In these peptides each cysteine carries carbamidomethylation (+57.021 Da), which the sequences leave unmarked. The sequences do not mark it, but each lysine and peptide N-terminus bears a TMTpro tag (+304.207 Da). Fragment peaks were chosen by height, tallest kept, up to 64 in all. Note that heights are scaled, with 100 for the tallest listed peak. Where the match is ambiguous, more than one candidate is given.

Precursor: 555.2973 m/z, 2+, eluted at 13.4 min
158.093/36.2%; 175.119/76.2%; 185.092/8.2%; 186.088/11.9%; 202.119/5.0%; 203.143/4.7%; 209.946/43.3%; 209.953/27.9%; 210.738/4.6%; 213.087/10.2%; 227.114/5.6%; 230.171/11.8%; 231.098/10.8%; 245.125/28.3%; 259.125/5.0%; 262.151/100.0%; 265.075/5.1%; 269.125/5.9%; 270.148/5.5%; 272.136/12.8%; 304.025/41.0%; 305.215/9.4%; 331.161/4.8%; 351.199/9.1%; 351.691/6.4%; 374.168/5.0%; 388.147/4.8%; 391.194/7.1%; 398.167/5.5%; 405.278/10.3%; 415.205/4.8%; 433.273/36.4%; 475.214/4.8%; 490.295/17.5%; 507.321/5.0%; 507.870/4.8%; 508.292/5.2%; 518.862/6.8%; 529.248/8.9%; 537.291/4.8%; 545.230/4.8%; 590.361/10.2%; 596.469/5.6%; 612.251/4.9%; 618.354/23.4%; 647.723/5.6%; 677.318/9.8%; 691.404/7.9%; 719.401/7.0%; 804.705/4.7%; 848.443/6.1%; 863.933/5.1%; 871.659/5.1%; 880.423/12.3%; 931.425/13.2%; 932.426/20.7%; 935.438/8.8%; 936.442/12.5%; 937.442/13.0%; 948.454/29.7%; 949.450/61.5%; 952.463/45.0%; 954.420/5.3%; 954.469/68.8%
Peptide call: QGQTESR, probability 98%
Error: +0.3 ppm; Backbone bonds with an ion: 6 of 6; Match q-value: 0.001; Measured neutral mass: 1108.580 Da; Residues the ladder does not order: none
What each peak is: 158.09 [y1-NH3], 175.12 [y1], 245.13 [y2-NH3], 262.15 [y2], 305.22 [cleaved tag], 374.17 [y3-NH3], 391.19 [y3], 405.28 [a1], 433.27 [b1], 475.21 [y4-NH3], 490.30 [b2], 590.36 [a3], 618.35 [b3], 677.32 [y6], 691.40 [a4], 719.40 [b4], 848.44 [b5]

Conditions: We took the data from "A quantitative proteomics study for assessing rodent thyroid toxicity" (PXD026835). The sample derives from Rattus norvegicus. Sample details: strain: Wistar (RjHan:WI), male; material: liver; fraction: 2. Digest: trypsin. Peptides were fragmented with HCD and the spectra were recorded on Q Exactive HF.